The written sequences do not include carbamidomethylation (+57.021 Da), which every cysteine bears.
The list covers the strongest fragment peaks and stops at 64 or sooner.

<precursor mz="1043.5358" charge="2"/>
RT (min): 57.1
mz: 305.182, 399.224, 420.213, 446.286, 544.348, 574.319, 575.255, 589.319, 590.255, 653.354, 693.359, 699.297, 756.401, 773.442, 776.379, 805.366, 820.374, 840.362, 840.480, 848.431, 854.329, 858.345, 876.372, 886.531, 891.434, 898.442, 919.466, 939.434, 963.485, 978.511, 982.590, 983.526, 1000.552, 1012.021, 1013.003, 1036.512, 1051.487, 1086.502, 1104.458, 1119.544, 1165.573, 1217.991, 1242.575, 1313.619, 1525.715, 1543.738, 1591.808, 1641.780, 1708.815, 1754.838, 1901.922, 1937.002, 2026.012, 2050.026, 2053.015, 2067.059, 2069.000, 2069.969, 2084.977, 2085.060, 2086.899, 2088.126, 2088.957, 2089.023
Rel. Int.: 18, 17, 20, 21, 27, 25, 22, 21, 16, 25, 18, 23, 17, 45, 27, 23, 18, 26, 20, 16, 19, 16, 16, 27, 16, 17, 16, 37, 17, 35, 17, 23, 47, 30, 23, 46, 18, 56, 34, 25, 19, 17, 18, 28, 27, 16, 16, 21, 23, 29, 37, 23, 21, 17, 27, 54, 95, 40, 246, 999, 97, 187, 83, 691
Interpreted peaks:
y3	305.182
y4	420.213
b5	544.348
b7-NH3	756.401
y7	776.379
y8	939.434
b9-NH3	983.526
b9	1000.552
y9	1086.502
y11	1313.619
y14	1641.780
y15	1754.838
y16	1901.922
Match: IAFIVDNNIFYQDLDTGK, 90%
PTMs: none
Molecular formula: C96H144N22O30
Calculated monoisotopic mass: 2085.0419 Da
Mass error: +7.3 ppm
Matched intensity: 10%
Backbone bonds with an ion: 10 of 17
Protein: S9 family peptidase (D1632_15785, A0A3M7L8B7)
Protein's organism: Chryseobacterium nematophagum
Observed mass: 2085.057 Da
Stretches of unproven order: I1-A2, D6-N7, N8-I9, Q12-L14, T16-K18

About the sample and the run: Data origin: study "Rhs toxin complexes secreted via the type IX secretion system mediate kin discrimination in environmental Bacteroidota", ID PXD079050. The origin of the sample is Chryseobacterium nematophagum. Recorded for this sample: material: culture supernatant (secreted proteins); time: overnight culture; extract: TCA precipitation. Digest: trypsin. Acquisition instrument: timsTOF HT.